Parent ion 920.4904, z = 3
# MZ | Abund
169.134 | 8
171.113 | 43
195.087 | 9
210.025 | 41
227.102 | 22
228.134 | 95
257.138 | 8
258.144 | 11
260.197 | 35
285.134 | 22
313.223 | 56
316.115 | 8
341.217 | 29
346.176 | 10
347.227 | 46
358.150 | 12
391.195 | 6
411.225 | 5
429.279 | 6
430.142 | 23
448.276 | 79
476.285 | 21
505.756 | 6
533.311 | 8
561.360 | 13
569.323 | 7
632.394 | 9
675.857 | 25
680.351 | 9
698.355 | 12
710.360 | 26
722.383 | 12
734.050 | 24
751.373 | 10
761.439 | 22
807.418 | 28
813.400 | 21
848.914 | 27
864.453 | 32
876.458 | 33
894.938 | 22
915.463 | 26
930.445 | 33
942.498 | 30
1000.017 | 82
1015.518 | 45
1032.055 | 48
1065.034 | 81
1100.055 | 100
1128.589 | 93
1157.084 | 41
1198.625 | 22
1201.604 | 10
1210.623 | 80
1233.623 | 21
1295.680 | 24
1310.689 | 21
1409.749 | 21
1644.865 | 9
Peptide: GLGLYGHYVRPHVGTYLDEAITSIK
Reliability: near certain
Mods: none
Monoisotopic mass: 2758.4442 Da
Explained intensity: 53%
Bonds covered: 14 of 24
Cleavage: one end was not made by the enzyme
Order not shown by the fragments: G1-L2, G6-H7, Y8-H12, G14-L17, I24-K25
Annotated peaks:
  1100.055 b20²⁺
  228.134 b3
  1128.589 y20²⁺
  1000.017 b18²⁺
  448.276 y4
  313.223 a4
  347.227 y3
  171.113 b2
  260.197 y2
  876.458 y8
  942.498 b17²⁺
  341.217 b4
  675.857 b12²⁺
  761.439 y7
  1310.689 y12
  1409.749 y13
  561.360 y5
  358.150 internal YGH
  698.355 b7
  258.144 internal VGT
  1201.604 y21-NH3²⁺
  632.394 y6
  680.351 b7-H2O
  195.087 internal GH
  316.115 internal DEA
  391.195 internal GLYG

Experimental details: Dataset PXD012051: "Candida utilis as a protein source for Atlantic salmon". The biological source of the sample is Salmo salar. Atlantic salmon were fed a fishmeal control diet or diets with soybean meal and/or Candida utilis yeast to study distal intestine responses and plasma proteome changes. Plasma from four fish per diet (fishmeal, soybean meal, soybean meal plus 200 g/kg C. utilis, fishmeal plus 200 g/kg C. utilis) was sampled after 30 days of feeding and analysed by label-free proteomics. Recorded for this sample: material: blood plasma. The sample was digested using trypsin. Acquisition instrument: Q Exactive.